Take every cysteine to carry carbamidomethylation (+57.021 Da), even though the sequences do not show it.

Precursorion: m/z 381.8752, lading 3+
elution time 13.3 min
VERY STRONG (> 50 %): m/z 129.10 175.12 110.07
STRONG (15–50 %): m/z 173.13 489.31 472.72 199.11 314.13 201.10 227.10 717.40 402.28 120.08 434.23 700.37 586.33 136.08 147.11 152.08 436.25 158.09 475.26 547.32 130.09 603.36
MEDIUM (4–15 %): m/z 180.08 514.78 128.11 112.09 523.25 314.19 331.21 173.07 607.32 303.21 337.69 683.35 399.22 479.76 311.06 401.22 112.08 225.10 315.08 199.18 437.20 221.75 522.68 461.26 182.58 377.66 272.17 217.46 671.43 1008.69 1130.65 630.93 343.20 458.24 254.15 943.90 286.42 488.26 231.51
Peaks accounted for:
- immonium R-NH3, 112.09
- y1-H2O, 129.10
- y1-NH3, 130.09
- y1, 147.11
- a2, 199.11
- b2, 227.10
- y2, 303.21
- b3, 314.13
- y3, 402.28
- y4, 489.31
- y9-H2O^2, 514.78
- b5-H2O, 523.25
- y5-NH3, 586.33
- y5, 603.36
- y6-NH3, 700.37
- y6, 717.40
Leading candidate: PESLNNSVRK [firm, 99%]
Monoisotopic mass: 1142.6044 Da | Precursor mass error: -0.5 ppm | Share of listed intensity explained: 36% | Bonds covered: 8 of 9

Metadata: The sample: run type: standard. Fragmentation method: HCD. Material: synthetic peptides.